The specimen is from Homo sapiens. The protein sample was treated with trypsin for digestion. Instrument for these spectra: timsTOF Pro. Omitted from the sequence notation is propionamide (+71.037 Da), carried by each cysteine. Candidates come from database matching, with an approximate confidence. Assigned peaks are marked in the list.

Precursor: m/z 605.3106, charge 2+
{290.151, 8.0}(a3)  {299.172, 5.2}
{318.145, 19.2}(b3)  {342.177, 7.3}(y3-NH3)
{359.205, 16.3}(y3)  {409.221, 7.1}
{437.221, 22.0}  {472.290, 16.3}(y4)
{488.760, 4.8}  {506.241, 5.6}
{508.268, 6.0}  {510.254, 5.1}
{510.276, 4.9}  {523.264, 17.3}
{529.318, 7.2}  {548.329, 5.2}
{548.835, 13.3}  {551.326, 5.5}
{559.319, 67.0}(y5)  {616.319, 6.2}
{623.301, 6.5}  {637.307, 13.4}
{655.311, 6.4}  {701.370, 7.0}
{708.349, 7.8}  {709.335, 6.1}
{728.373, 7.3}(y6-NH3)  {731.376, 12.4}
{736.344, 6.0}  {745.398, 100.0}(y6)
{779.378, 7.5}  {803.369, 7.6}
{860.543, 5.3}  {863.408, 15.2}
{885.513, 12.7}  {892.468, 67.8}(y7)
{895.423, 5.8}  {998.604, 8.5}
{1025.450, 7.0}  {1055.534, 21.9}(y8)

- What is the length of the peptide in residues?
  10 residues long.

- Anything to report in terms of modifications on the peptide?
  No modification to report.

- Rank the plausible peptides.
  1. GPYFWSLPSR - 99%